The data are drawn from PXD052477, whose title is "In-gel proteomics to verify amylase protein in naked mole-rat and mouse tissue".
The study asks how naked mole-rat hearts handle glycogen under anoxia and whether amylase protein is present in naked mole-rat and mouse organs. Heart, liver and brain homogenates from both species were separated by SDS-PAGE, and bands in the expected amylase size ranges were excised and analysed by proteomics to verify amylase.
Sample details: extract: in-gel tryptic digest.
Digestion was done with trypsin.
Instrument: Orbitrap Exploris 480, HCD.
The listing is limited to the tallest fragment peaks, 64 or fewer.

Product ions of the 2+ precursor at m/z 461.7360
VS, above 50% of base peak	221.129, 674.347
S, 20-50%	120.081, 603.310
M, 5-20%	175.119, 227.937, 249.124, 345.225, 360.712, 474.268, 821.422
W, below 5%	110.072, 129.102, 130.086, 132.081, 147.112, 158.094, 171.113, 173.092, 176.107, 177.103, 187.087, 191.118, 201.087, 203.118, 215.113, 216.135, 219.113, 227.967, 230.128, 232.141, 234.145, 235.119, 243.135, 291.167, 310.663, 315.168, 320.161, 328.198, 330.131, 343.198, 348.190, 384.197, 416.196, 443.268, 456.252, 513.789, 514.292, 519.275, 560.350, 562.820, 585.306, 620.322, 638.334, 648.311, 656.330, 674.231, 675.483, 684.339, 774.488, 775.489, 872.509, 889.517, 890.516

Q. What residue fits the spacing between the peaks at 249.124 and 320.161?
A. Gap 71.037: alanine (A), residue mass 71.037.

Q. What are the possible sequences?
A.
* TFAEELGR | near certain, 99%

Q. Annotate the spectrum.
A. {"674.347": "y6", "221.129": "a2", "603.310": "y5", "120.081": "imm F", "474.268": "y4", "249.124": "b2", "345.225": "y3", "821.422": "y7", "175.119": "y1", "330.131": "int(AEE)", "232.141": "y2", "585.306": "y5-18", "201.087": "int(AE)", "219.113": "int(FA)", "328.198": "y3-17", "191.118": "int(FA-28)", "320.161": "b3", "173.092": "int(AE-28)", "456.252": "y4-18", "215.113": "y2-17", "158.094": "y1-17", "171.113": "int(LG)", "243.135": "int(EL)"}

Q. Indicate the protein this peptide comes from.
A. Probable D-lactate dehydrogenase, mitochondrial (LDHD, A0A0N8EUS0, Heterocephalus glaber), residues 423 to 430 (not unique: other genes encoding it, 1).

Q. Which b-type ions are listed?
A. b2 and b3.

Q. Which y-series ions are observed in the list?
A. y1, y2, y3, y4, y5, y6 and y7.

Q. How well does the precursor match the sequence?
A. Expected m/z 461.7351; deviation +2.0 ppm.